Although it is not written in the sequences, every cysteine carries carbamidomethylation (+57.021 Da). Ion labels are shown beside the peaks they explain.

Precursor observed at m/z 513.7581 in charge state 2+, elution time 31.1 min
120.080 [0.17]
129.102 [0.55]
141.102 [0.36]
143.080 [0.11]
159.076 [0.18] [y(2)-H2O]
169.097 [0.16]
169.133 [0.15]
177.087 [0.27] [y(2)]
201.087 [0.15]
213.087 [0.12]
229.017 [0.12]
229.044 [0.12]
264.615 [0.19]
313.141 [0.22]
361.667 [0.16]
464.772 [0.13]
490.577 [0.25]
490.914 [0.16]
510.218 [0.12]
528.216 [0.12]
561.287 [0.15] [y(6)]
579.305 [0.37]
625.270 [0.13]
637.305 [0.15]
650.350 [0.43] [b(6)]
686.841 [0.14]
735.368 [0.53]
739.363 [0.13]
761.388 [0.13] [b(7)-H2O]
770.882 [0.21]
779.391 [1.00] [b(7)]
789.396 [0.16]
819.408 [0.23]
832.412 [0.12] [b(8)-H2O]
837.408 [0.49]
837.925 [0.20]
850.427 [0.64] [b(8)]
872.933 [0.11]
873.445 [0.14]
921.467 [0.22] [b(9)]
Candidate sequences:
1. KYSSLAEAAS (almost certain)
Chemical formula: C44H71N11O17
Calculated monoisotopic mass: 1025.5029 Da
Matched intensity: 33%
Backbone bonds with an ion: 5 of 9
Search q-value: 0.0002
Protein match: Carbonic anhydrase 1 (CA1, P00915)
Species: Homo sapiens
Precursor neutral mass: 1025.502 Da

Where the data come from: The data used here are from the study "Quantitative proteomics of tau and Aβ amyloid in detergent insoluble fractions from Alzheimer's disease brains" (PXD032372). organism=Homo sapiens. Recorded for this sample: material: frontal cortex; clinical group: Alzheimer's disease. Enzyme: Lys-N. Instrument: Orbitrap Eclipse, HCD.